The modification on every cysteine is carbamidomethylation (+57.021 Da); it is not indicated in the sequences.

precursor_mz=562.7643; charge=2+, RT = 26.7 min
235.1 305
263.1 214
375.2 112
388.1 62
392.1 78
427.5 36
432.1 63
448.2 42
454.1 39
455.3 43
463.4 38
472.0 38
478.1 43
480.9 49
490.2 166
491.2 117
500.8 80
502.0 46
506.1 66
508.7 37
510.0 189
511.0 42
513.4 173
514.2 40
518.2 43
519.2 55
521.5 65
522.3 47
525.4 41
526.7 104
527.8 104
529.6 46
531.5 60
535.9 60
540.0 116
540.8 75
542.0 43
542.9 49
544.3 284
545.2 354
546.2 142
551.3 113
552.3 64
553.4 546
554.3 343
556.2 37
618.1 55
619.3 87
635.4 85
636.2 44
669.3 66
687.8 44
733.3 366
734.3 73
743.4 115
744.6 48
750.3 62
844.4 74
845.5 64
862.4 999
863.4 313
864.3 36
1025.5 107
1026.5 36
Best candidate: VYENEDSLR (prob. 0.99)
Modified residues: none; Calculated monoisotopic mass: 1123.5146 Da; Error: -0.5 ppm; Share of listed intensity explained: 51%; Neutral mass: 1123.514 Da; Order not shown by the fragments: S7-R9
Annotation: 862.4 -> y7; 553.4 -> p-H2O++; 733.3 -> y6; 863.4 -> y7 13C; 235.1 -> a2; 263.1 -> b2; 513.4 -> y8++; 490.2 -> y4; 375.2 -> y3; 1025.5 -> y8; 619.3 -> y5; 635.4 -> b5; 392.1 -> b3; 844.4 -> y7-H2O; 734.3 -> y6 13C; 750.3 -> b6; 636.2 -> b5 13C; 1026.5 -> y8 13C

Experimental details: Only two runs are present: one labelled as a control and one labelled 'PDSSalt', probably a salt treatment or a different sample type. Digested with trypsin. Peptides were fragmented with CID. Fragment masses are of low resolution, good to about 0.5 m/z.